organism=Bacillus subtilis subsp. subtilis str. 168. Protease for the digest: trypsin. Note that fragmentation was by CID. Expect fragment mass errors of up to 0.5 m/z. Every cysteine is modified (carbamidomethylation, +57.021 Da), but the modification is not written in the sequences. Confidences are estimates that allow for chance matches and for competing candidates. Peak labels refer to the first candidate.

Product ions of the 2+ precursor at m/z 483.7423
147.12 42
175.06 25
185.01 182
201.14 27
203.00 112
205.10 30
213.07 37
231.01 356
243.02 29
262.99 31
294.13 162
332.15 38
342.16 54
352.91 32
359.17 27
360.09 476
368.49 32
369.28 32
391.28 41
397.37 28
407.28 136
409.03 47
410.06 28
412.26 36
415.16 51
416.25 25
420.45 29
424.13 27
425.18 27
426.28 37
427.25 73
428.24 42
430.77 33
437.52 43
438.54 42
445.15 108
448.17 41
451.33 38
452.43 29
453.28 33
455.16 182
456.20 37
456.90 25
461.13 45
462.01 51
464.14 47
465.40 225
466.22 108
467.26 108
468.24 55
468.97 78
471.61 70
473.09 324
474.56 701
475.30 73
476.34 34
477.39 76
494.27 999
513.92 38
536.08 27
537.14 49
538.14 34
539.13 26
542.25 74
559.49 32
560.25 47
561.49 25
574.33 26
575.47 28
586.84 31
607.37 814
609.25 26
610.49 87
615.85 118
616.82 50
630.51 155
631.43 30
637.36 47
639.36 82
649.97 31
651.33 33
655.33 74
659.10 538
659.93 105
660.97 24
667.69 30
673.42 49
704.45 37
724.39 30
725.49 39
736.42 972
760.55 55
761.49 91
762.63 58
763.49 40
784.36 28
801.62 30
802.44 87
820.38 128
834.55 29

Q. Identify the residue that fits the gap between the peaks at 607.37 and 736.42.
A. gap=129.05; residue=glutamate (E); residue mass=129.04

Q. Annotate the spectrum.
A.
mz,ion
147.12,y1+ +K
294.13,y2+ +F
407.28,y3+ +L
494.27,y4+ +S
607.37,y5+ +I
736.42,y6+ +E
231.01,b2+ +DD
360.09,b3+ +E
473.09,b4+ +I
560.25,b5+ +S
820.38,b7+ +LF
213.07,b2-H2O+
342.16,b3-H2O+
455.16,b4-H2O+
542.25,b5-H2O+
655.33,b6-H2O+
802.44,b7-H2O+
203.00,a2+
332.15,a3+
445.15,a4+
474.56,parent-H2O++
456.20,b4-H2O+ isotope

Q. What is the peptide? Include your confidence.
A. DDEISLFK
ID confidence: 99%

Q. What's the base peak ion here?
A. m/z 494.27: y4+, the last 4 residues (SLFK), charge 1+.

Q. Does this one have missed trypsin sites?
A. There are none.

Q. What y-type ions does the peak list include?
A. y1, y2, y3, y4, y5 and y6.

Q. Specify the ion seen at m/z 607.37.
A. The annotation at m/z 607.37 is y5+, which stands for the last 5 residues (ISLFK), charge 1+.